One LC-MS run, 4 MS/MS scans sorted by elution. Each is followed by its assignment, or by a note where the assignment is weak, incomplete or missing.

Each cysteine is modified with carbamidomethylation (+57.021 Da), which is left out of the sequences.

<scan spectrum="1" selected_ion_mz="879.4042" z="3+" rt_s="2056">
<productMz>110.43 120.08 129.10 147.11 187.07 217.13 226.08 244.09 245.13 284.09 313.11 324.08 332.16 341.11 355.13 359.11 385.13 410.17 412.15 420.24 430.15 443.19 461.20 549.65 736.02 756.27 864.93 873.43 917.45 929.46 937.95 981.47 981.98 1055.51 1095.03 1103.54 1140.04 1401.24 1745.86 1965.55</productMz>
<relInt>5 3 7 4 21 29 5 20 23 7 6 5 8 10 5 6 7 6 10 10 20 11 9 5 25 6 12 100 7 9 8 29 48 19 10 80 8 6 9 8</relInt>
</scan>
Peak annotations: 147.11 -> y1 +K; 420.24 -> y4 +TAT; 917.45 -> y9; 1745.86 -> y17; 873.43 -> y17 2+; 937.95 -> y18 2+ +E; 981.47 -> y19 2+ +S; 1103.54 -> y21 2+ +PF; 187.07 -> b2 +GE; 244.09 -> b3 +G; 359.11 -> b4 +D; 430.15 -> b5 +A; 129.10 -> y1-H2O; 1095.03 -> y21-NH3 2+; 226.08 -> b3-H2O; 341.11 -> b4-H2O; 412.15 -> b5-H2O; 217.13 -> internal PF-CO; 245.13 -> internal PF; 332.16 -> internal PFS; 461.20 -> internal PFSE; 120.08 -> Imm-F; 981.98 -> y19 2+ iso1
Possible peptides:
1) GEGDAPFSEPGTTSTQRPSSPETATK with an M+1 precursor	very likely, 90%
Chemical formula: C109H171N31O45 | Species: Homo sapiens

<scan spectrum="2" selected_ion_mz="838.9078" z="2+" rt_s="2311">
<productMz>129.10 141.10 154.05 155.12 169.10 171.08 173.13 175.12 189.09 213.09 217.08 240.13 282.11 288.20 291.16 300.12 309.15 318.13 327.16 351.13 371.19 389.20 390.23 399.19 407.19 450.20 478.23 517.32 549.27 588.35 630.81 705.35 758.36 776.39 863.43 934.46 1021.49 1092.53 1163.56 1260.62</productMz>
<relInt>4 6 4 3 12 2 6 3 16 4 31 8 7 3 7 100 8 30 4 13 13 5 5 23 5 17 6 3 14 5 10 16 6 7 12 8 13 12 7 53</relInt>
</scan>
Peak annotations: 407.19 -> y3 +MEK; 478.23 -> y4 +A; 549.27 -> y5 +A; 705.35 -> y7 +GV; 776.39 -> y8 +A; 863.43 -> y9 +S; 934.46 -> y10 +A; 1021.49 -> y11 +S; 1092.53 -> y12 +A; 1163.56 -> y13 +A; 1260.62 -> y14 +P; 630.81 -> y14 2+; 217.08 -> b2 +SE; 318.13 -> b3 +T; 129.10 -> y1-H2O; 300.12 -> b3-H2O; 399.19 -> b4-H2O; 189.09 -> a2; 141.10 -> internal PA-CO; 169.10 -> internal PA; 240.13 -> internal PAA; 327.16 -> internal PAAS
Possible peptides:
1) SETVPAASASAGVAAMEK	near certain, 99%
Chemical formula: C69H117N19O27S | Species: Homo sapiens

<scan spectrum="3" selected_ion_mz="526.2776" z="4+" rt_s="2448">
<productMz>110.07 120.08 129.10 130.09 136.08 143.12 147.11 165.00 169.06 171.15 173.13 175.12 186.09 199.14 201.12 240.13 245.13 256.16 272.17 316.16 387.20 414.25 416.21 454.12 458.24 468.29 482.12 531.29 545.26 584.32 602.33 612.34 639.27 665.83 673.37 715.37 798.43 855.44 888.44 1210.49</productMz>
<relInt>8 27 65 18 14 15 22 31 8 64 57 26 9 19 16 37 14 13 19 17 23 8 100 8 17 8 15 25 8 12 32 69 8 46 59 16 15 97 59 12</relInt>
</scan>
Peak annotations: 147.11 -> y1 +K; 416.21 -> y4 +PGD; 545.26 -> y5 +E; 888.44 -> y8 +PVF; 665.83 -> y12 2+; 715.37 -> y13 2+ +V; 531.29 -> b5; 602.33 -> b6 +A; 673.37 -> b7 +A; 129.10 -> y1-H2O; 130.09 -> y1-NH3; 584.32 -> b6-H2O; 316.16 -> internal PFA; 387.20 -> internal PFAA; 458.24 -> internal PFAAA; 120.08 -> Imm-F
Possible peptides:
1) KSPFAAAVGQEKPVFEPGDK	very likely, 90%
Chemical formula: C96H148N24O29 | Species: Homo sapiens

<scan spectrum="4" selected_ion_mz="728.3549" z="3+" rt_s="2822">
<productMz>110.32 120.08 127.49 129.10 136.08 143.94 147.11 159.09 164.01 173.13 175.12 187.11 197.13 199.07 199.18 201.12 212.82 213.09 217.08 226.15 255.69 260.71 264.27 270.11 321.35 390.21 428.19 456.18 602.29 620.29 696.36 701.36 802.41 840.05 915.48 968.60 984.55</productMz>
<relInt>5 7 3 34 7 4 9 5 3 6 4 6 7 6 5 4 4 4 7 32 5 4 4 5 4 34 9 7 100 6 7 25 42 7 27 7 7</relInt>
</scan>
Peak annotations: 147.11 -> y1 +K; 390.21 -> y3 +GW; 602.29 -> y5 +PD; 701.36 -> y6 +V; 802.41 -> y7 +T; 915.48 -> y8 +L; 226.15 -> b2 +PK; 129.10 -> y1-H2O; 173.13 -> internal TV-CO; 197.13 -> internal VP; 199.07 -> internal ES-H2O; 201.12 -> internal TV; 213.09 -> internal PD; 217.08 -> internal ES; 270.11 -> internal PDG; 456.18 -> internal PDGW; 159.09 -> Imm-W
Possible peptides:
1) PKPEN[Deamidated]QDESELLTVPDGWK	long shot, 35%
2) PKPENQDESELLTVPDGWK with an M+1 precursor	long shot, 30%
3) PKPENQ[Deamidated]DESELLTVPDGWK	long shot, 25%
Species: Homo sapiens

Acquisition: Sample: Homo sapiens. Digestion enzyme: trypsin. Fragmentation technique: HCD.